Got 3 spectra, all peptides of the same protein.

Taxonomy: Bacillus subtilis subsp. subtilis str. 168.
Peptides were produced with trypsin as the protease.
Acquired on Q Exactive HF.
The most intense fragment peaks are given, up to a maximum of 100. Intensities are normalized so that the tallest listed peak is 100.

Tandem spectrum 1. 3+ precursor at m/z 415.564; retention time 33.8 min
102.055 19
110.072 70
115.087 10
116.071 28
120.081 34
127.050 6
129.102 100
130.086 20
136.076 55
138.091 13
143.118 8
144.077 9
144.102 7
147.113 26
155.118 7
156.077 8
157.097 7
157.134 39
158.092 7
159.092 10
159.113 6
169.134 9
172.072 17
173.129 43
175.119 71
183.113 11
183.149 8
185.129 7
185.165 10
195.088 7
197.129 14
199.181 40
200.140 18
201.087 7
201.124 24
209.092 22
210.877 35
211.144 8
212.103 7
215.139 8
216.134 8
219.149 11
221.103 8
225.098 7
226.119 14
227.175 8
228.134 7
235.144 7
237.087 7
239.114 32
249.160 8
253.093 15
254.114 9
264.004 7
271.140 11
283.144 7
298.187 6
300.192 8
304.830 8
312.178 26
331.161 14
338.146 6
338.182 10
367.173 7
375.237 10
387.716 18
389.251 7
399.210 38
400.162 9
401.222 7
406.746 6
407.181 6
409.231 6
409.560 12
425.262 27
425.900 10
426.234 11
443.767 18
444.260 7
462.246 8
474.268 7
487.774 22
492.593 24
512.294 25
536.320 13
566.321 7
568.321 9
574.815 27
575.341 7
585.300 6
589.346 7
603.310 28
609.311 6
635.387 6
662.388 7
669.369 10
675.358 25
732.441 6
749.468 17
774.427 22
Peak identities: 110.07: imm. H, 136.08: imm. Y, 144.08: a2, 158.09: y1-17, 172.07: b2, 175.12: y1, 254.11: b3-17, 271.14: b3, 300.19: int(VSI), 312.18: y2, 338.18: y5^2, 387.72: y6^2, 399.21: y3, 409.56: prec-18^3, 444.26: y7^2, 487.77: y8^2, 512.29: y4, 675.36: y5, 774.43: y6
Proposed sequence: NGVSIVYISHR
How sure: confident, 99%

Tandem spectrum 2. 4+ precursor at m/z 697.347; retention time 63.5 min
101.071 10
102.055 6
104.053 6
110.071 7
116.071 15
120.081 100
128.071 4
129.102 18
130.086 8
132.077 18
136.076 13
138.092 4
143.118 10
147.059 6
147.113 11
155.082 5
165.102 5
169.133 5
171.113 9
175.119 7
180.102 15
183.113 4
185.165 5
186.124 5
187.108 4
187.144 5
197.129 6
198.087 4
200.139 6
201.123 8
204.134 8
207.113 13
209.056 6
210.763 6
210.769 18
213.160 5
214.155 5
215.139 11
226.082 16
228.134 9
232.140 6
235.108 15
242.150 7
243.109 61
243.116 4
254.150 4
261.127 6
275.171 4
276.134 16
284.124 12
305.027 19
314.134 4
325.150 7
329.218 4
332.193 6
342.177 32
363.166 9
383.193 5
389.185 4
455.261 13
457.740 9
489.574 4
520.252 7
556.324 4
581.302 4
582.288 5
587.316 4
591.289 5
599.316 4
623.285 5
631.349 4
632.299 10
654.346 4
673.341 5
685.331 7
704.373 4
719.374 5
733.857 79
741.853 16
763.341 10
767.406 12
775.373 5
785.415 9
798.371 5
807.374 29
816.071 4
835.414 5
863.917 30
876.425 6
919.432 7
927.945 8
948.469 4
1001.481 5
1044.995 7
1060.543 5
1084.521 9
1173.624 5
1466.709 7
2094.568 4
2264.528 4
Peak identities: 101.07: imm. Q, 102.06: imm. E, 104.05: imm. M, 110.07: imm. H, 120.08: imm. F, 129.10: y1-18, 130.09: y1-17, 138.09: y3^2, 147.11: y1, 155.08: int(PG), 183.11: int(LS-18), 185.17: int(VL-28), 186.12: y2-18, 187.11: y2-17, 200.14: int(QV-28), 201.12: int(LS), 204.13: y2, 207.11: int(SF-28), 213.16: int(VL), 214.16: int(QL-28), 226.08: b2-17, 228.13: int(QV), 235.11: int(SF), 242.15: int(QL), 243.11: b2, 261.13: int(LM[Oxidation]), 275.17: y3, 276.13: int(FQ), 284.12: int(PGE), 325.15: b3-17, 332.19: y4, 342.18: b3, 363.17: int(SFQ), 383.19: int(PGEV), 389.19: int(QLM[Oxidation]), 455.26: b4, 489.57: y15^3, 520.25: int(PGEVH), 581.30: b6-18, 582.29: b6-17, 591.29: int(PGEVHA), 599.32: b6, 632.30: y7, 685.33: y14^2, 733.86: y15^2, 763.34: y8, 767.41: b8-18, 775.37: y16-64^2, 785.42: b8, 798.37: y16-18^2, 807.37: y16^2, 863.92: y17^2, 876.43: y9, 919.43: y18-17^2, 927.95: y18^2, 1001.48: y19^2, 1045.00: y20^2, 1060.54: b10, 1084.52: y11, 1173.62: b11, 1466.71: y15
Proposed sequence: NQVLSGVSFQLM[Oxidation]PGEVHALMGENGAGK
How sure: confident, 99%

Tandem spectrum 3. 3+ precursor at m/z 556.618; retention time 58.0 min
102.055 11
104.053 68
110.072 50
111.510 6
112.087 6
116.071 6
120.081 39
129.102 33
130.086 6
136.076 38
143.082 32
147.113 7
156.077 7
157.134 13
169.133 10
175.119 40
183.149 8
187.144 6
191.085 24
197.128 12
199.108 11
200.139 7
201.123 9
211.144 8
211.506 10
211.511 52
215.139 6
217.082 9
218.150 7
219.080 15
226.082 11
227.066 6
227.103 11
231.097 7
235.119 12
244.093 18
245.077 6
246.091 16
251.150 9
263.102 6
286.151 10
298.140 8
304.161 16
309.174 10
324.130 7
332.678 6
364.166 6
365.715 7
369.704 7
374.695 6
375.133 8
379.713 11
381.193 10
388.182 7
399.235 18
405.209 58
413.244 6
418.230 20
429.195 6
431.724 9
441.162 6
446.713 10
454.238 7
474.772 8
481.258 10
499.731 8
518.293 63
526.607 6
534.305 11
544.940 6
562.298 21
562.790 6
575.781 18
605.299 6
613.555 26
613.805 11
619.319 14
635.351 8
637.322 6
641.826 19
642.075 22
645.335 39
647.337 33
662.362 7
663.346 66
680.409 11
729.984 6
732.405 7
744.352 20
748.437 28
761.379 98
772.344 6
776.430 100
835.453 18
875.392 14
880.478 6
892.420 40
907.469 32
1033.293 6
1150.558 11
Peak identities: 102.06: imm. E, 104.05: imm. M, 112.09: imm. R-17, 136.08: imm. Y, 175.12: y1, 187.14: int(TL-28), 197.13: int(TL-18), 215.14: int(TL), 226.08: int(NE-18), 231.10: int(TE), 244.09: int(NE), 246.09: int(MN), 286.15: b2, 304.16: y2, 375.13: int(MNE), 379.71: b6-18^2, 381.19: y6^2, 388.18: y3-17, 399.24: b3, 405.21: y3, 446.71: y7^2, 454.24: b7^2, 518.29: y4, 534.31: a4, 562.30: b4, 575.78: b9^2, 635.35: a5, 645.34: b5-18, 647.34: y5, 663.35: b5, 744.35: y6-17, 748.44: a6, 761.38: y6, 776.43: b6, 875.39: y7-17, 892.42: y7, 907.47: b7, 1150.56: b9
Proposed sequence: REIYTLMNELTER
How sure: confident, 99%

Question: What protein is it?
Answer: Ribose import ATP-binding protein RbsA (rbsA, P36947).

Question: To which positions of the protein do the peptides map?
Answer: NQVLSGVSFQLMPGEVHALMGENGAGK (15-41), NGVSIVYISHR (188-198), REIYTLMNELTER (430-442).

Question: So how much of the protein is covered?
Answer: Out of 493 residues, 51; that is 10%.